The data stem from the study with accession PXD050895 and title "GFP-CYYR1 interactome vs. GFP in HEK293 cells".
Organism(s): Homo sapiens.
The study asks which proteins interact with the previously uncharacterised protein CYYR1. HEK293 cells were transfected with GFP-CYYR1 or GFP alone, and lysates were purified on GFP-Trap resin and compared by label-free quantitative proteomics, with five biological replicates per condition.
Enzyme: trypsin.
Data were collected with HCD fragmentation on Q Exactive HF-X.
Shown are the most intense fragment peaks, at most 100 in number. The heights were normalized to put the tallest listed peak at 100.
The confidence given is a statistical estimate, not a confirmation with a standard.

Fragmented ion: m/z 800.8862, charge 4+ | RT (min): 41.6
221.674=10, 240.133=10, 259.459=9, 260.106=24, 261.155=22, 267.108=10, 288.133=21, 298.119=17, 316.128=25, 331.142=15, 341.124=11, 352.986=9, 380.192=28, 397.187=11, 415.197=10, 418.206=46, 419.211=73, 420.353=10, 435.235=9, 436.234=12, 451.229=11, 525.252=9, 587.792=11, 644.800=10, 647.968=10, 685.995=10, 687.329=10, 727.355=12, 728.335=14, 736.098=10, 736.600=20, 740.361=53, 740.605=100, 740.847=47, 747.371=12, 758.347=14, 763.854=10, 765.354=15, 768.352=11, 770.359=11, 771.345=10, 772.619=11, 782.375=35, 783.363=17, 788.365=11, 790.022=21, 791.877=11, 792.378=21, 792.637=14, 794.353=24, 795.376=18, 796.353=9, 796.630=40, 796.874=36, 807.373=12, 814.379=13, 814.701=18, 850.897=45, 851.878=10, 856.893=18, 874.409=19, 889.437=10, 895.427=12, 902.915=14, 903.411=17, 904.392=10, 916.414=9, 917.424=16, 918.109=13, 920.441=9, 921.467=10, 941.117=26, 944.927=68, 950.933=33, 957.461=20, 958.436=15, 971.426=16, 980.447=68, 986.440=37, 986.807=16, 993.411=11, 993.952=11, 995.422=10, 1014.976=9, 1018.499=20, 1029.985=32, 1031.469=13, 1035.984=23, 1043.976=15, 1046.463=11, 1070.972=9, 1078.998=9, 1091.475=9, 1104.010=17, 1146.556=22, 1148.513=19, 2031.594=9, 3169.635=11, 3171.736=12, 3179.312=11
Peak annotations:
796.63 → precursor-NH3++++
796.87 → precursor-NH3++++ isotope
380.19 → b3
941.12 → y24+++
1146.56 → y9
261.16 → y2
1018.50 → y8
874.41 → b15++
903.41 → b16++ isotope
917.42 → y23+++
986.81 → y25+++
765.35 → y19+++
728.34 → b19+++
902.92 → b16++
814.38 → b21+++
727.36 → y12++
436.23 → y7-H2O++
451.23 → b4
772.62 → y26++++
647.97 → b17+++
889.44 → b8-H2O
644.80 → b11++
1079.00 → y18++
Rank 1: LEHAEAKQHEDQSMIGHLQEELEEKNK
Estimated probability: 99%
Modified residues: none
Formula: C134H214N40O49S
Matched intensity: 21%
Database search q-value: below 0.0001
From protein: Golgin subfamily A member 4 (GOLGA4, Q13439)
Location: 1780-1806
Taxon: Homo sapiens
Precursor neutral mass: 3199.516 Da